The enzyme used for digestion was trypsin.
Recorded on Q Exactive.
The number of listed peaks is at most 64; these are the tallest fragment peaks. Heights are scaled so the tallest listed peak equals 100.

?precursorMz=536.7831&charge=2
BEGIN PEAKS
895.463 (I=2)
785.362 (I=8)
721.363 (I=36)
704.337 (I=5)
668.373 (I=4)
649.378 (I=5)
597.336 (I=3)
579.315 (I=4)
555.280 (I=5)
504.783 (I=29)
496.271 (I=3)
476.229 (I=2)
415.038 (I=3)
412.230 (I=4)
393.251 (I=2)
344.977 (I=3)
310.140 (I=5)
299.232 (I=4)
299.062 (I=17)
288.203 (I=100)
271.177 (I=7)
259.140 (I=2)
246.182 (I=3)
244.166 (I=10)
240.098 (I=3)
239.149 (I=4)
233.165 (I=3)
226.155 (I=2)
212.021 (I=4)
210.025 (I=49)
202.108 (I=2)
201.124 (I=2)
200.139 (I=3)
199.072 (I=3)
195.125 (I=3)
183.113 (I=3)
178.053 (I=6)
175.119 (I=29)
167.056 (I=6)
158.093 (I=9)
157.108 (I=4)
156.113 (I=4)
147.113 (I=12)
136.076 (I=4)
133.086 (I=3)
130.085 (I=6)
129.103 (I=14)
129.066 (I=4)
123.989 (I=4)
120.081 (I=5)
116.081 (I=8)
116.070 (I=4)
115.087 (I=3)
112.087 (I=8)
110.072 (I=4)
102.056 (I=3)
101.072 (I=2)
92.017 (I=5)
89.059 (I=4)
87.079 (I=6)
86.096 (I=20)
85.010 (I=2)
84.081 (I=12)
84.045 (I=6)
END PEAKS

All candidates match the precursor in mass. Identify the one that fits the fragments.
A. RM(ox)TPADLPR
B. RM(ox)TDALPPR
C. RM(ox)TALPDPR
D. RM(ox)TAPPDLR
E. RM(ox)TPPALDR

D; RM(ox)TAPPDLR. Number of matched b and y ions: 2 for A, 3 for B, 4 for C, 6 for D and 2 for E.

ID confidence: 99%
Peak identities:
y2: 288.203
b7-CH4SO: 721.363
precursor-CH4SO^2: 504.783
y1: 175.119
L/I immonium: 86.096
y1-NH3: 158.093
R-NH3 immonium: 112.087
b7: 785.362
y2-NH3: 271.177
int PPD: 310.140
y6: 668.373
b4-CH4SO: 412.230
y1-H2O: 157.108
y5: 597.336
b4: 476.229